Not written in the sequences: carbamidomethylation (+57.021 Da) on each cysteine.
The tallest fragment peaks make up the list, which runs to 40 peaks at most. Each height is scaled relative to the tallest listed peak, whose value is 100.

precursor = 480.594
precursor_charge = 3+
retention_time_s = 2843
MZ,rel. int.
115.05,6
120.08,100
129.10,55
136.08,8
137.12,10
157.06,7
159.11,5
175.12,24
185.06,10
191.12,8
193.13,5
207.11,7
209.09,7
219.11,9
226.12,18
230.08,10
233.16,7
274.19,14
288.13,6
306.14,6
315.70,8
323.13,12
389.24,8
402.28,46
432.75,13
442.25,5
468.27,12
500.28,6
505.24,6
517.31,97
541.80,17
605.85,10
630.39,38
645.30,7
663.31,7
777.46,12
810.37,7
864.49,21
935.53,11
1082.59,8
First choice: NDKFASFIDKVR
Confidence: 0.99
PTMs: none
Molecular formula: C65H102N18O19
Calculated monoisotopic mass: 1438.7569 Da
Source protein: Keratin, type II cytoskeletal 74 (KRT74, Q7RTS7)
Position in protein: 148-159
Taxon: Homo sapiens
Marked peaks: imm(F) at 120.08, y1 at 175.12, int. FA-CO at 191.12, y3-NH3²⁺ at 193.13, int. FA at 219.11, b2 at 230.08, y2 at 274.19, int. FAS-H2O at 288.13, int. FAS at 306.14, y5²⁺ at 315.70, y6²⁺ at 389.24, y3 at 402.28, y7²⁺ at 432.75, y8²⁺ at 468.27, y4-NH3 at 500.28, b4 at 505.24, y4 at 517.31, y9²⁺ at 541.80, y10²⁺ at 605.85, y5 at 630.39, b6-H2O at 645.30, b6 at 663.31, y6 at 777.46, b7 at 810.37, y7 at 864.49, y8 at 935.53, y9 at 1082.59

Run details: Sampled organism(s): Homo sapiens. The sample: strain: MCF-7; material: cell lysate; method: SILAC, Q Exactive; silac pair: MCF-7 vs MCF-7 control. The technique used to fragment the peptides was HCD.